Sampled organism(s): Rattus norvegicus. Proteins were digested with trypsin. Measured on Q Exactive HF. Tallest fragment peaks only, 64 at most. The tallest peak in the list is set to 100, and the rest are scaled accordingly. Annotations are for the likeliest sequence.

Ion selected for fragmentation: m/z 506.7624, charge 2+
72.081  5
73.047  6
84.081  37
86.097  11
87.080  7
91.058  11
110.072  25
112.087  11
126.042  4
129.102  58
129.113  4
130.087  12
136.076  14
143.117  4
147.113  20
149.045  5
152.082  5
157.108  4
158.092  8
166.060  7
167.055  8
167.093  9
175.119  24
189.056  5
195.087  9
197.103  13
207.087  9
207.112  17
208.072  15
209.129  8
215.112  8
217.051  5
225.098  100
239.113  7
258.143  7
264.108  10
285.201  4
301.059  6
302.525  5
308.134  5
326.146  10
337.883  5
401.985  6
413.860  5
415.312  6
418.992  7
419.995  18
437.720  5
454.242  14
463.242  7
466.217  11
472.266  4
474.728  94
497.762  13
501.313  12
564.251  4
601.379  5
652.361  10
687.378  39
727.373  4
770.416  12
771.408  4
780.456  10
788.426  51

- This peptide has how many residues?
  Residue count: 10.

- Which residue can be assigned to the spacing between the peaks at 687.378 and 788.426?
  Peak-to-peak difference 101.048; matches threonine (T), residue mass 101.048.

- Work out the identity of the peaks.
  225.098 → b2
788.426 → y8
687.378 → y7
110.072 → Imm-H
175.119 → y1
454.242 → y9-H2O^2
497.762 → parent-H2O^2
197.103 → a2
770.416 → y8-H2O
501.313 → y5
86.097 → Imm-L/I
112.087 → Imm-R-NH3
326.146 → b3
207.087 → b2-H2O
158.092 → y1-NH3
239.113 → HT internal
463.242 → y9^2
308.134 → b3-H2O
129.113 → Imm-R
157.108 → y1-H2O

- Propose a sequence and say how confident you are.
  - SHTGEAIAAR (confidence 99%)

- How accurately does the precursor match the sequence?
  Theoretical m/z 506.7622; mass error +0.5 ppm.

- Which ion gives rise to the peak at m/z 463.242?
  You are looking at y9^2 at m/z 463.242, which corresponds to the last 9 residues (HTGEAIAAR), charge 2+.